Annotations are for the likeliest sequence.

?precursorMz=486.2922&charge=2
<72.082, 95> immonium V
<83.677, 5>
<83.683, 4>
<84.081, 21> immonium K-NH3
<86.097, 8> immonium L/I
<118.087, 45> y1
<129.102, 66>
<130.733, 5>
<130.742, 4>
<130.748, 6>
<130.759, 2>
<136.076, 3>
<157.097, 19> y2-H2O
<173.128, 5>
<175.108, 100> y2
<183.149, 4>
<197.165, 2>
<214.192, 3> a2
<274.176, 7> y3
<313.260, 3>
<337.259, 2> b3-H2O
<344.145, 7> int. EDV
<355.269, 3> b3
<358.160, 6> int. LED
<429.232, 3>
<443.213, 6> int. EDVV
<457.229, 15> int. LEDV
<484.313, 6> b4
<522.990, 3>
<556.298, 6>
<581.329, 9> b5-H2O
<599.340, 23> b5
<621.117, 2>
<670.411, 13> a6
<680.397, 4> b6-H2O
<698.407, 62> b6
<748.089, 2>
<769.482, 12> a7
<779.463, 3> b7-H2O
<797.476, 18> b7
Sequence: KILEDVVGV, 0.99
Chemical formula: C44H78N10O14
Calculated mass: 970.5699 Da
Matched intensity: 79%
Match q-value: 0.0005
Organism: Homo sapiens
Order not fixed by the main ion series: K1-L3

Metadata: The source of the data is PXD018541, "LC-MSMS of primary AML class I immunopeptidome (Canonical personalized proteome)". Sample from Homo sapiens. Recorded for this sample: material: leukemic blasts; clinical group: acute myeloid leukemia; extract: MHC class I peptides. Peptides analyzed as is, no protease digest. The mass spectrometer was Q Exactive HF.